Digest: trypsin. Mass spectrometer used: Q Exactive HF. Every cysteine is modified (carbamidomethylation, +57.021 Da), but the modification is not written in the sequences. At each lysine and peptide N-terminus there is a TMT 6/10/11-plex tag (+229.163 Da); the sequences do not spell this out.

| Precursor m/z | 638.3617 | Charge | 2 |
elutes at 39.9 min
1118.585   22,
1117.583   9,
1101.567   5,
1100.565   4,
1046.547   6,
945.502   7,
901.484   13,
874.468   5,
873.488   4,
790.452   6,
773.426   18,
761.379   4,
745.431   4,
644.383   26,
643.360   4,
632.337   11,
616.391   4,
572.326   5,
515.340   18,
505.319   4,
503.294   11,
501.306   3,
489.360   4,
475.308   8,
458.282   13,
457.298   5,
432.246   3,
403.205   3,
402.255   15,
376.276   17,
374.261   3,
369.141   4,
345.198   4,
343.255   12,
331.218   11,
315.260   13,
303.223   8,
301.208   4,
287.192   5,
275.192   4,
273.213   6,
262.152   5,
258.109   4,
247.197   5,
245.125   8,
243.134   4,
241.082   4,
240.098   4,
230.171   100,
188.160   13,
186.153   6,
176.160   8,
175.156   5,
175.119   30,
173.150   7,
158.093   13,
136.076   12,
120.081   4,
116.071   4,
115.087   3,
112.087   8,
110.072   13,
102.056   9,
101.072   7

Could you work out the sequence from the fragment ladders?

Given a precursor m/z of 638.3617 and a charge of 2+, the neutral mass equals 1274.709 Da.

y ladder, starting at 19.018 for water plus a proton, read from the C-terminus:
y1 175.119: +156.101 = R
y2 262.152: +87.033 = S
y4 503.294: +241.142 = a gap consistent with L/I + Q
y5 632.337: +129.043 = E
y6 761.379: +129.042 = E
y7 874.468: +113.089 = L/I
y8 945.502: +71.034 = A
From the end of the y ladder to the whole peptide (MH+): 330.21 = T with the terminal +229.16

From the N-terminus, the b series, with one proton (1.007) as its origin:
b1 331.218: +330.211 = T with the terminal +229.16
b2 402.255: +71.037 = A
b3 515.340: +113.085 = L/I
b4 644.383: +129.043 = E
b5 773.426: +129.043 = E
b6 901.484: +128.058 = Q
End of the b ladder to MH+ - H2O: 356.22 = a gap, not read here

Joining the ladders at b 901.484 and y 262.152: 113.09 = L/I

The sequence assigned to this spectrum is TALEEQLSR, and its computed mass is 1274.703 Da. These steps cannot tell L from I.

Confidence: 99%
Fragment matches: 230.171 = whole tag; 175.119 = y1; 644.383 = b4; 773.426 = b5; 515.340 = b3; 402.255 = b2; 158.093 = y1-NH3; 901.484 = b6; 331.218 = b1; 503.294 = y4; 632.337 = y5; 102.056 = immonium E; 245.125 = y2-NH3; 112.087 = immonium R-NH3; 303.223 = a1; 945.502 = y8; 101.072 = immonium Q; 262.152 = y2; 874.468 = y7; 873.488 = a6; 745.431 = a5; 616.391 = a4; 761.379 = y6; 374.261 = a2